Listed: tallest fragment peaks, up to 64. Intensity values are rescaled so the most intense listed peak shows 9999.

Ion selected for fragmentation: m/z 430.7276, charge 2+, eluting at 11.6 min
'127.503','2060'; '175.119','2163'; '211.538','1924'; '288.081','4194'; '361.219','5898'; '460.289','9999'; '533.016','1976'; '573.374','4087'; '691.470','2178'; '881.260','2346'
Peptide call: DGDIVSVR
Posterior probability: 0.99
Modifications: none
Calculated monoisotopic mass: 859.4399 Da
Share of listed intensity explained: 72%
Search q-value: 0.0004
From protein: Phosphate propanoyltransferase (CPZ25_020025, A0A4P9CCT2)
Species: Eubacterium maltosivorans
Observed mass: 859.441 Da
Annotation: 175.119 y1, 288.081 b3, 361.219 y3, 460.289 y4, 573.374 y5

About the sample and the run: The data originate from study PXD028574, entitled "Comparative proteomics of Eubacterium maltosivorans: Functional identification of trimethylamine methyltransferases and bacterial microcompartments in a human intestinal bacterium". The specimen is from Eubacterium maltosivorans. The sample: material: cells; medium: basal medium with 2.5 g/L peptone and 2.5 g/L yeast extract; treatment: betaine; dose: 20 mM; time: late exponential phase. The proteins were cleaved with trypsin. Acquisition details: instrument Orbitrap Exploris 480, fragmentation HCD.